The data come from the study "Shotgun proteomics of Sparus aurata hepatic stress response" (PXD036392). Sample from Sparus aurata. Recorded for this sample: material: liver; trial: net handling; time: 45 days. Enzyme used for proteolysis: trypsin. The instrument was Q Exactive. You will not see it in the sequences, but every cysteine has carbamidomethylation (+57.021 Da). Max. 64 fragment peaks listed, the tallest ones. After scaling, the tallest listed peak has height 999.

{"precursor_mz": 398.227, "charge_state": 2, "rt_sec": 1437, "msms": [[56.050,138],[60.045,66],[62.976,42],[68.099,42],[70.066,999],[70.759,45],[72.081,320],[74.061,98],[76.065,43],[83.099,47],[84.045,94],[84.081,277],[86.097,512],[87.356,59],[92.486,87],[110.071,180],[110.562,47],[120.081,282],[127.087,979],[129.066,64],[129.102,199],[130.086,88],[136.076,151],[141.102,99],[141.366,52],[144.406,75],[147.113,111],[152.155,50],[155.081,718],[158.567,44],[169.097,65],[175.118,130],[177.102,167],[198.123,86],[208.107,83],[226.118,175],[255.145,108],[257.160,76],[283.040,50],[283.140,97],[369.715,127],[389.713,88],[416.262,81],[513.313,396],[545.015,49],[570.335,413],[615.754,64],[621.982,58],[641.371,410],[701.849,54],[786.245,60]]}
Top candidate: GPAGPAGLR (prob. 99%)
Modified residues: none
Elemental formula: C34H58N12O10
Theoretical neutral mass: 794.4399 Da
Backbone bonds with an ion: 6 of 8
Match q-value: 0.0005
Organism: Sparus aurata
Order taken from the database: A6-L8
Peak assignments: immonium P = 70.066; immonium L/I = 86.097; a2 = 127.087; internal AG = 129.066; internal PA-CO = 141.102; b2 = 155.081; internal PA = 169.097; y1 = 175.118; a3 = 198.123; b3-H2O = 208.107; b3 = 226.118; a4 = 255.145; y5(2+) = 257.160; b4 = 283.140; y8(2+) = 369.715; prec-NH3(2+) = 389.713; y4 = 416.262; y5 = 513.313; y6 = 570.335; y7 = 641.371